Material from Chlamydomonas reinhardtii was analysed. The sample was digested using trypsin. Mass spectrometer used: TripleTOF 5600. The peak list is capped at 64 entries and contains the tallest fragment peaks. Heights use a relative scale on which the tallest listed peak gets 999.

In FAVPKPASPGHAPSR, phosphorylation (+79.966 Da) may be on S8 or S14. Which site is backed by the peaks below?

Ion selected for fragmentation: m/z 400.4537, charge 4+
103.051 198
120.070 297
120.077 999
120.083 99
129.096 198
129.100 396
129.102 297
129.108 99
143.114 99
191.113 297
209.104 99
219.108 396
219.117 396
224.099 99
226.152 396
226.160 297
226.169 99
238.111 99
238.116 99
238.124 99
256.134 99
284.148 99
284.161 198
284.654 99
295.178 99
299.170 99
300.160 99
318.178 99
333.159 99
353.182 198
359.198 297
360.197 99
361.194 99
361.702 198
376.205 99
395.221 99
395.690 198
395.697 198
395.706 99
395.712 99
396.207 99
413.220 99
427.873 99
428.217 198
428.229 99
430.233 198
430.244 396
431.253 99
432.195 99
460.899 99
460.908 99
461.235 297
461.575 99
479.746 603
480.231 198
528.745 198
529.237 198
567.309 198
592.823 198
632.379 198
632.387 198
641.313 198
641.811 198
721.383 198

Compatible with y5++ at 284.161, y3 at 359.198 and y4 at 430.244: S8. Not compatible: S14. It is on S8, making the peptide FAVPKPAS(ph)PGHAPSR.

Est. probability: 0.99
Assignments: 120.083 immonium F; 219.117 b2; 284.161 y5++; 318.178 b3; 359.198 y3; 361.194 y7++; 395.697 y8-H3PO4++; 413.220 y4-NH3; 427.873 y12+++; 430.244 y4; 460.899 y13+++; 479.746 y10-H3PO4++; 528.745 y10++; 567.309 y5; 641.313 y12++; 641.811 y12++ M+1; 721.383 y7